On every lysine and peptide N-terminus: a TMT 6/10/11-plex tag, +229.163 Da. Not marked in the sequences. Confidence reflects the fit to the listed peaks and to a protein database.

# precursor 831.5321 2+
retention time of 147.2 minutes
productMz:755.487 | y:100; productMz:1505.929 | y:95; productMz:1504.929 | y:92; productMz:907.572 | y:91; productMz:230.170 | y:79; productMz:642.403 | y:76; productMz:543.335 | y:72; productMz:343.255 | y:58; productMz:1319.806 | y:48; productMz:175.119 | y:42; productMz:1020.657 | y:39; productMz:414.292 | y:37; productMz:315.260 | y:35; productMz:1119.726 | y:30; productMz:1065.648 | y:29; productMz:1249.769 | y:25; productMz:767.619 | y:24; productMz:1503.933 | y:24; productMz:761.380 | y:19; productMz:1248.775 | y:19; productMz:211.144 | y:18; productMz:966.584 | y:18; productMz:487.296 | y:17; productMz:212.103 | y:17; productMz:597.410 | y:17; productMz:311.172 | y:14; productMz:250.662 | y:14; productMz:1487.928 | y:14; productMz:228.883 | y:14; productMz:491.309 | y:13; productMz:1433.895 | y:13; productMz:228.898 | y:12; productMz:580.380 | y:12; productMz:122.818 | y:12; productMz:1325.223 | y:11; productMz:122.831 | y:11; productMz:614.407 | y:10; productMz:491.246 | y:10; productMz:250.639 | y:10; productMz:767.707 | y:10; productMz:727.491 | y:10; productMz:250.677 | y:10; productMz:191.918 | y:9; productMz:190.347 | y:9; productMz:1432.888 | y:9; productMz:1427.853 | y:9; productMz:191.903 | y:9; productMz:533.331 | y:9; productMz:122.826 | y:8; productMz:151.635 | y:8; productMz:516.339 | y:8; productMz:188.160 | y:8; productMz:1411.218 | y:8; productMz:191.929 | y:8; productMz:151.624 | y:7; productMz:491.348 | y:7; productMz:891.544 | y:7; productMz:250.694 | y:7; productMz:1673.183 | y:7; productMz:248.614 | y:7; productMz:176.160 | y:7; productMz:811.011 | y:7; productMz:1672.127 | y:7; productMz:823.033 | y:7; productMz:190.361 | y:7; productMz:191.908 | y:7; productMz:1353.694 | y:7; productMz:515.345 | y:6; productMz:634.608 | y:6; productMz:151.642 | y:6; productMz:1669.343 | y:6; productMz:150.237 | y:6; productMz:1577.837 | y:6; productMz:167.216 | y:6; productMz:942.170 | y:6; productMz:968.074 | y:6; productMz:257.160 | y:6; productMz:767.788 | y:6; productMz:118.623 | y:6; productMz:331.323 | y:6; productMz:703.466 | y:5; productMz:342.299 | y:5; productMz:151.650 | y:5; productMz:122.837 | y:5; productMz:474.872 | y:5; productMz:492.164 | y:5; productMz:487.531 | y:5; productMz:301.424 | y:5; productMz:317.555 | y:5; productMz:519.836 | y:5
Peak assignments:
- y1, 175.12
- y5, 597.41
- y8, 907.57
- y9, 1020.66
- y10, 1119.73
- y11, 1248.78
- y12, 1319.81
- b1, 343.26
- b2, 414.29
- b3, 543.34
- b4, 642.40
- b5, 755.49
- b7, 966.58
- b8, 1065.65
- y2-NH3, 257.16
- y5-NH3, 580.38
- a1, 315.26
- a4, 614.41
- a5, 727.49
- int(LP), 211.14
- int(PN), 212.10
- int(PNV), 311.17
- whole tag, 230.17
- y11 M+1, 1249.77
Top candidate: LAEVLPNVPILVR (confidence 0.99)
Modifications: only the fixed ones | Chemical formula: C75[13C]4H137N18[15N]O19 | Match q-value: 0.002

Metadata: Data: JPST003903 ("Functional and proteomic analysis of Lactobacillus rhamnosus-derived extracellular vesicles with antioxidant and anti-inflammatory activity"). The sample comes from Lacticaseibacillus rhamnosus. The study compares the proteomes of naturally secreted extracellular vesicles (EVs) and artificially generated cell-derived vesicles (CDVs) from a water kefir isolate of Lactobacillus rhamnosus. The vesicle types were also compared in antioxidant and anti-inflammatory cell assays. Six samples were TMT 6-plex labelled and pooled into one LC-MS/MS run. Sample details: strain: BS-Pro-8 (KCTC 15876BP); material: bacterial vesicles (extracellular vesicles and cell-derived vesicles, pooled); method: TMT 6-plex, nano-LC C18, Orbitrap Exploris 480; tmt channels: extracellular vesicles and cell-derived vesicles. Proteolysis: trypsin. Fragmentation was done with HCD.